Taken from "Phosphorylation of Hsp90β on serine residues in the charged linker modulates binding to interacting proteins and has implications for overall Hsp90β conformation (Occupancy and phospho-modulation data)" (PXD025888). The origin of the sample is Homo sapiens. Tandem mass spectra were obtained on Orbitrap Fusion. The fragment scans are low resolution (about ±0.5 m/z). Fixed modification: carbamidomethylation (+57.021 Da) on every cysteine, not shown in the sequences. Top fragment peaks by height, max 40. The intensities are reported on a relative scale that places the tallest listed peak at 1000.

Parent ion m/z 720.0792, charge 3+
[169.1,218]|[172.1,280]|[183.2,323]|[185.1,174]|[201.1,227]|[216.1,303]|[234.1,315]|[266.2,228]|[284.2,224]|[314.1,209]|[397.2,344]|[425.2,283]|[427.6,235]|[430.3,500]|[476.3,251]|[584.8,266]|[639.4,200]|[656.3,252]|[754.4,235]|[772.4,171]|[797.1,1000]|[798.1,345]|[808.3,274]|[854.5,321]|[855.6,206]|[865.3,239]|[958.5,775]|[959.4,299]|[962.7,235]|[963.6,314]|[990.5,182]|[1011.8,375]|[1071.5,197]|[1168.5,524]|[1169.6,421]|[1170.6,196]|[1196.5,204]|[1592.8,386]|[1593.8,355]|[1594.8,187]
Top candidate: K(+8.01)PPVK(+8.01)PPTEPIGFDLEIEK(+8.01)
Posterior probability: 99%
Mods: a heavy SILAC label on K1, a heavy SILAC label on K5 and a heavy SILAC label on K19 | Mass error: +0.5 ppm | Protein: Targeting protein for Xklp2 (TPX2, Q9ULW0) | Protein positions: 421-439 | Protein's organism: Homo sapiens | Residues the ladder does not order: P3-V4, P6-E9, G12-F13, L15-E16, I17-K19
Fragment ions:
* 216.1 = b2-H2O or b4++
* 234.1 = b2
* 266.2 = y2-H2O
* 314.1 = b3-NH3
* 397.2 = y3
* 430.3 = b4
* 584.8 = y10++
* 639.4 = y5
* 754.4 = y6
* 797.1 = y14++
* 808.3 = b15-H2O++ or b15-NH3++
* 865.3 = y15++
* 958.5 = y8
* 959.4 = y8 13C
* 990.5 = b9
* 1011.8 = y18++
* 1071.5 = y9
* 1168.5 = y10
* 1169.6 = y10 13C
* 1592.8 = y14
* 1593.8 = y14 13C